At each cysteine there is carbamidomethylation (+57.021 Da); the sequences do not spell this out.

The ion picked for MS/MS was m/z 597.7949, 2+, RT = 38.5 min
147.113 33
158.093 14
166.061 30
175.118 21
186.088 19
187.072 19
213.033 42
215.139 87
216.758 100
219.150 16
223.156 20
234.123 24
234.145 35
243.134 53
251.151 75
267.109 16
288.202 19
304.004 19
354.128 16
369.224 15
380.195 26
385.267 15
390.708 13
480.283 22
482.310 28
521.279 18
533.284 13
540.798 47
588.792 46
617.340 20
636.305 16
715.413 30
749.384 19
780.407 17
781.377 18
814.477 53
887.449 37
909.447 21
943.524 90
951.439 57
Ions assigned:
| m/z | ion |
|---|---|
| 147.113 | y1 |
| 234.145 | y2 |
| 480.283 | y4 |
| 617.340 | y5 |
| 780.407 | y6 |
| 390.708 | y6(2+) |
| 909.447 | y7 |
| 187.072 | b2 |
| 588.792 | p-H2O(2+) |
Peptide matches:
  EGVEYHFVSK, secure, 99%
Formula: C55H79N13O17
Theoretical neutral mass: 1193.5717 Da
Precursor mass error: +3.0 ppm
Share of listed intensity explained: 18%
Bond coverage: 7 of 9
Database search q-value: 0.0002
Measured neutral mass: 1193.575 Da
Residues the ladder does not order: E1-G2, F7-V8

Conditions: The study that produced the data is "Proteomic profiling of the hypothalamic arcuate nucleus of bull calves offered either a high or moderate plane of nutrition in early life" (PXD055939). The sample analysed here came from Bos taurus. Recorded for this sample: material: hypothalamic arcuate nucleus. The sample was digested using trypsin. MS2 spectra: HCD, acquired on Q Exactive HF.